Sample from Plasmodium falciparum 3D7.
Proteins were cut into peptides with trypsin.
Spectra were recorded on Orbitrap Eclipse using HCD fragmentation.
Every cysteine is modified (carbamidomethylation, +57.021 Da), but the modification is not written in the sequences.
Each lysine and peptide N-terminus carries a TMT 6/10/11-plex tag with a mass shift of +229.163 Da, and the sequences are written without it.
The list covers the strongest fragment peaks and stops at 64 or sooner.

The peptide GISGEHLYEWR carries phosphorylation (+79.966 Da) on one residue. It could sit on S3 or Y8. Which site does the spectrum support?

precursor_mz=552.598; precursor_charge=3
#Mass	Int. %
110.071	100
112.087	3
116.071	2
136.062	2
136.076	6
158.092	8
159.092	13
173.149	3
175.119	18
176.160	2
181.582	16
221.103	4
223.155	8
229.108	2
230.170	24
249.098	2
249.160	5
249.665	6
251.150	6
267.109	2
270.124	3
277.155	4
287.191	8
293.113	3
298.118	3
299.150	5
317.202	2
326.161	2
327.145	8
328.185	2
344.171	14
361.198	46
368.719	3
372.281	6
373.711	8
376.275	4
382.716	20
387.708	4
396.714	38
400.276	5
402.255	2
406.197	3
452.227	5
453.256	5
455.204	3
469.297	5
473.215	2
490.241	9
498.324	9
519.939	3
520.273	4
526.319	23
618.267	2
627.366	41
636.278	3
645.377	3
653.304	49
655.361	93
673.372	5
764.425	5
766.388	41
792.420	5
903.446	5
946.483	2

So it is S3: GIS[Phospho]GEHLYEWR. ion(s): y6++ at 452.227, y4 at 653.304 and y5 at 766.388 | fits: S3 | does not fit: Y8.

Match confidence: 0.99
Matched peaks: imm H at 110.071; imm R-NH3 at 112.087; imm Y at 136.076; y1-NH3 at 158.092; imm W at 159.092; y1 at 175.119; HL-CO internal at 223.155; cleaved tag at 230.170; EH-H2O internal at 249.098; LY-CO internal at 249.160; HL internal at 251.150; EH internal at 267.109; LY internal at 277.155; b1 at 287.191; YE internal at 293.113; y2-NH3 at 344.171; y2 at 361.198; a2 at 372.281; b6-H3PO4++ at 396.714; b2 at 400.276; LYE internal at 406.197; y6++ at 452.227; b7-H3PO4++ at 453.256; b3-H3PO4 at 469.297; y3-NH3 at 473.215; y3 at 490.241; p-H3PO4+++ at 519.939; p-H3PO4+++ isotope at 520.273; b4-H3PO4 at 526.319; y4-NH3 at 636.278; y4 at 653.304; b5-H3PO4 at 655.361; y5 at 766.388; b6-H3PO4 at 792.420; y6 at 903.446